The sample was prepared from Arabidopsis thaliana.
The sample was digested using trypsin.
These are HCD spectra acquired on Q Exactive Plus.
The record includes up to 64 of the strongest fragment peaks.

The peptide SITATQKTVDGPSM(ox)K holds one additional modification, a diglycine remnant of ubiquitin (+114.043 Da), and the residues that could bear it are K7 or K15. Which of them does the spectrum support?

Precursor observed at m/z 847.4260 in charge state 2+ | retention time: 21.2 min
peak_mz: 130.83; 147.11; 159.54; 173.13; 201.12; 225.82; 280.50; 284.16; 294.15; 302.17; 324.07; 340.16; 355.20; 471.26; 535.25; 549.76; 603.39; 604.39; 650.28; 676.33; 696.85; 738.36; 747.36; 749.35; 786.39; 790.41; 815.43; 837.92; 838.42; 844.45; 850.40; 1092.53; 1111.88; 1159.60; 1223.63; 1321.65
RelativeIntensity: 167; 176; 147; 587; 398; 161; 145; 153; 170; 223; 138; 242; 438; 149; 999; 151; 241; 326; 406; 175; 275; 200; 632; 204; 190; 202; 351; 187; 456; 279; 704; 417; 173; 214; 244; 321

The site is K7, that is, SITATQK(gg)TVDGPSM(ox)K. Compatible with y5 at 535.25, y6 at 650.28 and y8 at 850.40: K7. Not compatible: K15.

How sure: 0.99
What each peak is:
ion	m/z
y1	147.11
y2	294.15
y5	535.25
y6	650.28
y7	749.35
y8	850.40
y9	1092.53
y11	1321.65
y12^2+	696.85
y13^2+	747.36
b2	201.12
b3	302.17
b7	844.45
b10	1159.60
y5-64	471.26
y13-18^2+	738.36
b3-18	284.16
b4-18	355.20
a2	173.13
prec-64^2+	815.43
prec-18^2+	838.42